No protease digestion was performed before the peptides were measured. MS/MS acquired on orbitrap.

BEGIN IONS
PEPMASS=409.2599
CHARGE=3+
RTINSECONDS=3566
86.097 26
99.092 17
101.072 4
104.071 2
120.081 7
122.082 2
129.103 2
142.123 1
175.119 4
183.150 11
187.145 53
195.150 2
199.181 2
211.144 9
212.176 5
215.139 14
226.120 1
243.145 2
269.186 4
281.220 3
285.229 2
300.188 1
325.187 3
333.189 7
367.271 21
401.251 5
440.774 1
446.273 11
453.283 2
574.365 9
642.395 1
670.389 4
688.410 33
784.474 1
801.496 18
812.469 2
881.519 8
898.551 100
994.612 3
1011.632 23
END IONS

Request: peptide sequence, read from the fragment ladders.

The precursor at m/z 409.2599 with charge 3+ has a neutral mass of 1224.758 Da.

y series, C-terminal residue first, counted from water plus a proton (19.018):
y1 175.119: +156.101 = R
y3 333.189: +158.070 = possibly A + S, or G + T (order not shown)
y4 446.273: +113.084 = L/I
y5 574.365: +128.092 = K
y6 688.410: +114.045 = N
y7 801.496: +113.086 = L/I
y8 898.551: +97.055 = P
y9 1011.632: +113.081 = L/I
End of the y ladder to MH+: 214.13 = possibly L/I + T (order not shown)

Result: <gap 214.13>LPLNKL<gap 158.070>R, incomplete where a mass is shown. Leu and Ile weigh the same, so both are written L.

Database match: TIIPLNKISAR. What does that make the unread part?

214.13: TI, 214.132 by calculation
158.070: SA, 158.069 by calculation
Calculated mass 1224.755 Da; observed 1224.758 Da.

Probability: 0.99
Fragment ions:
mz,ion
175.12,y1+
333.19,y3+
446.27,y4+
574.37,y5+
688.41,y6+
801.50,y7+
401.25,y7++
898.55,y8+
300.19,y8+++
1011.63,y9+
215.14,b2+
784.47,y7-NH3+
881.52,y8-NH3+
440.77,y8-H2O++
994.61,y9-NH3+
187.15,a2+
183.15,int IP-CO
211.14,int IP
243.15,int NK
325.19,int PLN
453.28,int PLNK
86.10,imm. L/I